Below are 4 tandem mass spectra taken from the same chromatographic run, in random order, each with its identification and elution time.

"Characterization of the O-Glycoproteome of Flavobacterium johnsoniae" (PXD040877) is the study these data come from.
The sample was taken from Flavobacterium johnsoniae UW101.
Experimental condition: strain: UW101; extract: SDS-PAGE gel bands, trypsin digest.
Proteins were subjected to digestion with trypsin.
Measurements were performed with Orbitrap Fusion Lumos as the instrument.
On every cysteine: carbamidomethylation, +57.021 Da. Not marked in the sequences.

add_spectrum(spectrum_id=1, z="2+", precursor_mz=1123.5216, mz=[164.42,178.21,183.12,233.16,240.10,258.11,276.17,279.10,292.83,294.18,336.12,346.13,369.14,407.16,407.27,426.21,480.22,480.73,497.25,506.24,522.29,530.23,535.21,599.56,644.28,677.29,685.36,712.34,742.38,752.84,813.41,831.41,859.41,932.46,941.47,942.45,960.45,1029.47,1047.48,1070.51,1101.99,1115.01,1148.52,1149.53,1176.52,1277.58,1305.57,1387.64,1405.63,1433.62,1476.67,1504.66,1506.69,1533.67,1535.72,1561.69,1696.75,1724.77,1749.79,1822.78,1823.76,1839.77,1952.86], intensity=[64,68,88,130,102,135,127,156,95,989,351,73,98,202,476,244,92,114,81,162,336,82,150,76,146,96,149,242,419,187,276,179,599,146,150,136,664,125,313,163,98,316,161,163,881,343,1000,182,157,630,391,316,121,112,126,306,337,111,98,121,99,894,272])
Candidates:
1) [+26.0157]-RNEAGGTFTSEEQAGYDLFK (confidence 0.85)
Annotation: 294.18 [y_2], 407.27 [y_3], 522.29 [y_4], 685.36 [y_5], 742.38 [y_6], 813.41 [y_7], 941.47 [y_8], 1070.51 [y_9], 1387.64 [y_12], 1749.79 [y_16], 183.12 [b_1], 426.21 [b_3], 497.25 [b_4], 712.34 [b_7], 859.41 [b_8], 960.45 [b_9], 1047.48 [b_10], 1176.52 [b_11], 1305.57 [b_12], 1433.62 [b_13], 1504.66 [b_14], 752.84 [b_14^2], 1561.69 [b_15], 1839.77 [b_17], 1952.86 [b_18], 276.17 [y_2-H2O], 480.22 [b_4-NH3], 1029.47 [b_10-H2O], 644.28 [b_12-H2O^2], 831.41 [a_8], 932.46 [a_9], 1277.58 [a_12], 1405.63 [a_13], 1476.67 [a_14], 1115.01 [parent-NH3^2], 240.10 [EQ-H2O internal], 258.11 [EQ internal], 279.10 [YD internal], 336.12 [GYD internal], 346.13 [SEE internal], 407.16 [AGYD internal]
Elution time: 37.5 minutes

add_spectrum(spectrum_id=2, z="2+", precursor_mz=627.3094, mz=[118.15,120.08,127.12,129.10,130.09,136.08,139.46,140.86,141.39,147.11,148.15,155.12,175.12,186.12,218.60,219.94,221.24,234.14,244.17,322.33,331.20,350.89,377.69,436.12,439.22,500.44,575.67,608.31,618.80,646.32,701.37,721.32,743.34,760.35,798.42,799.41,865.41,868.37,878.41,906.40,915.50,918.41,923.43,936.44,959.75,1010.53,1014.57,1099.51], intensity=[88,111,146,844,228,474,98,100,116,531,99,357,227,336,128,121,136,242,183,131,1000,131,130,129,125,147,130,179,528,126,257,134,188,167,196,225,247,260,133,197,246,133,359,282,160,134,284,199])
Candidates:
1) [+26.0157]-KYNVDNYPSK (confidence 0.90)
Annotation: 147.11 [y_1], 234.14 [y_2], 331.20 [y_3], 608.31 [y_5], 936.44 [y_8], 1099.51 [y_9], 155.12 [b_1], 646.32 [b_5], 760.35 [b_6], 923.43 [b_7], 129.10 [y_1-H2O], 130.09 [y_1-NH3], 743.34 [b_6-NH3], 906.40 [b_7-NH3], 127.12 [a_1], 618.80 [parent-NH3^2], 136.08 [immonium Y]
Elution time: 23.6 minutes

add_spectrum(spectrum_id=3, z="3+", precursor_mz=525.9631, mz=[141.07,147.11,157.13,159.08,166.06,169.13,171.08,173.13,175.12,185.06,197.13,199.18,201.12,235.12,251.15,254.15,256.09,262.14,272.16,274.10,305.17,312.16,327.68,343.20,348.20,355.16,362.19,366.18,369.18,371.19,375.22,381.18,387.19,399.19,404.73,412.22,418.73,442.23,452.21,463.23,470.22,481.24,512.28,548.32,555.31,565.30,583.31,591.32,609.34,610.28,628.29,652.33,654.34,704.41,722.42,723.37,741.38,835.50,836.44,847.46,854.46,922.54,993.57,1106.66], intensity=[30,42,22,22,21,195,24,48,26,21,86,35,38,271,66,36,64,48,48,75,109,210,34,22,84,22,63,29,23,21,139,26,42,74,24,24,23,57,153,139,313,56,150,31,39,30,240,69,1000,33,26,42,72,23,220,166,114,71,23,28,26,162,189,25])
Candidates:
1) PVDSAIASLLPHLDK (confidence 0.99)
Annotation: 147.11 [y_1], 262.14 [y_2], 375.22 [y_3], 512.28 [y_4], 609.34 [y_5], 305.17 [y_5^2], 722.42 [y_6], 835.50 [y_7], 922.54 [y_8], 993.57 [y_9], 1106.66 [y_10], 197.13 [b_2], 312.16 [b_3], 399.19 [b_4], 470.22 [b_5], 583.31 [b_6], 654.34 [b_7], 741.38 [b_8], 854.46 [b_9], 591.32 [y_5-H2O], 704.41 [y_6-H2O], 381.18 [b_4-H2O], 452.21 [b_5-H2O], 565.30 [b_6-H2O], 723.37 [b_8-H2O], 169.13 [a_2], 371.19 [a_4], 442.23 [a_5], 555.31 [a_6], 141.07 [SA-H2O internal], 159.08 [SA internal], 173.13 [SL-CO internal], 201.12 [SL internal], 235.12 [PH internal], 251.15 [HL internal], 254.15 [SAI-H2O internal], 256.09 [DSA-H2O internal], 272.16 [SAI internal], 274.10 [DSA internal], 343.20 [SAIA internal], 348.20 [LPH internal], 366.18 [HLD internal], 387.19 [DSAI internal], 463.23 [PHLD internal]
Elution time: 41.0 minutes

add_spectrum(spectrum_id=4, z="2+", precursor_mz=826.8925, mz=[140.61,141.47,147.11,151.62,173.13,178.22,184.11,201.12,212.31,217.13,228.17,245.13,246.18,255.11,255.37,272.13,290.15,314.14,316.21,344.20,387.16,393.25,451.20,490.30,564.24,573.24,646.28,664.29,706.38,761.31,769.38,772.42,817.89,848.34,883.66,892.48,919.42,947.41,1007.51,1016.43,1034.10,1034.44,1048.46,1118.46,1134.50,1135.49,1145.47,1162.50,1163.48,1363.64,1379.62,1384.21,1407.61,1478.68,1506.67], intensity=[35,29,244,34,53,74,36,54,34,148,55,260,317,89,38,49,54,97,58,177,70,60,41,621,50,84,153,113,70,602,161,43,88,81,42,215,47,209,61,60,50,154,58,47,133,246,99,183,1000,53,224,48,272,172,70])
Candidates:
1) DRDSATN[+0.9840]SVSEPFVK (confidence 0.99)
Annotation: 147.11 [y_1], 246.18 [y_2], 393.25 [y_3], 490.30 [y_4], 706.38 [y_6], 892.48 [y_8], 1007.51 [y_9], 769.38 [y_14^2], 272.13 [b_2], 387.16 [b_3], 646.28 [b_6], 761.31 [b_7], 848.34 [b_8], 947.41 [b_9], 1034.44 [b_10], 1163.48 [b_11], 1407.61 [b_13], 1506.67 [b_14], 228.17 [y_2-H2O], 1363.64 [y_13-H2O], 255.11 [b_2-NH3], 1016.43 [b_10-H2O], 1145.47 [b_11-H2O], 573.24 [b_11-H2O^2], 919.42 [a_9], 1135.49 [a_11], 1379.62 [a_13], 1478.68 [a_14], 817.89 [parent-H2O^2], 217.13 [PF-CO internal], 245.13 [PF internal], 314.14 [SEP internal], 344.20 [PFV internal]
Elution time: 26.9 minutes